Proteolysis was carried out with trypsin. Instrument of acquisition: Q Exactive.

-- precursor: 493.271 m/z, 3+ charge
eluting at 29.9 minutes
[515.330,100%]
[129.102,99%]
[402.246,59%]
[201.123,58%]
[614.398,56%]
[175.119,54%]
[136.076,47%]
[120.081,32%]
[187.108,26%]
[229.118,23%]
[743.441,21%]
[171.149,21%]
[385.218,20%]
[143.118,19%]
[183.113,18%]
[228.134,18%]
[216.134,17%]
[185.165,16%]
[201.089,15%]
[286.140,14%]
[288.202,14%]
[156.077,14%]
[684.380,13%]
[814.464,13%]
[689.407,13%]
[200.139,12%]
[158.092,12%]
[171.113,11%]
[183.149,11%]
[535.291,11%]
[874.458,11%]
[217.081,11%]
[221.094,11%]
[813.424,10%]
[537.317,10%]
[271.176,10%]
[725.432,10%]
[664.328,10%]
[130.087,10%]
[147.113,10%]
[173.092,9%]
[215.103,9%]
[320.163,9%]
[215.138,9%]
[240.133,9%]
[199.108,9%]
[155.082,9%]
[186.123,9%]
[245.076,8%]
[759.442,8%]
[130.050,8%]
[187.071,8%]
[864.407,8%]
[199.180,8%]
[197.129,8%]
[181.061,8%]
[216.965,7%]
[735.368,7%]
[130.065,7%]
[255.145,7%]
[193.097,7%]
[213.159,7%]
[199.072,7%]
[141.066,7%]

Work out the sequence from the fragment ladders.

With a charge of 3+, the precursor at m/z 493.271 amounts to 1476.791 Da as a neutral molecule.

Reading from the C-terminal end, the y series starts at water plus a proton (19.018):
y1 175.119: +156.101 = R
y2 288.202: +113.083 = L/I
y3 402.246: +114.044 = N
y4 515.330: +113.084 = L/I
y5 614.398: +99.068 = V
y6 743.441: +129.043 = E
Subtract the last y ion from the whole peptide (MH+): 734.36 = an open gap

b series, reading in from the N-terminus, initial value a proton (1.007):
b2 216.134: +215.127 = a mass that would fit K + S
b? 535.291: +319.157 = a mass that would fit R + Y
b? 664.328: +129.037 = E
b? 735.368: +71.040 = A
b? 864.407: +129.039 = E

The steps fix [215.127 Da][319.157 Da]EAEVLNLR, where a mass stands for residues that they leave open. Any L could be I.

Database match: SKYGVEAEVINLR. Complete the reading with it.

SK weighs 215.127, for the gap of 215.127.
YGV weighs 319.153, for the gap of 319.157.
The whole peptide comes to 1476.794 Da, against 1476.791 measured.

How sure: 98%
Labelled peaks: 515.33 = y4+ | 402.25 = y3+ | 201.12 = int(VE-CO) | 614.40 = y5+ | 175.12 = y1+ | 136.08 = imm. Y | 229.12 = int(VE) | 743.44 = y6+ | 385.22 = y3-NH3+ | 228.13 = int(IN) | 216.13 = b2+ | 185.17 = int(VI-CO) | 201.09 = int(EA) | 286.14 = int(GVE) | 288.20 = y2+ | 200.14 = int(IN-CO) | 158.09 = y1-NH3+ | 535.29 = b5+ | 221.09 = int(YG) | 271.18 = y2-NH3+ | 725.43 = y6-H2O+ | 664.33 = b6+ | 173.09 = int(EA-CO) | 320.16 = int(YGV) | 199.11 = b2-NH3+ | 864.41 = b8+ | 735.37 = b7+ | 193.10 = int(YG-CO) | 213.16 = int(VI)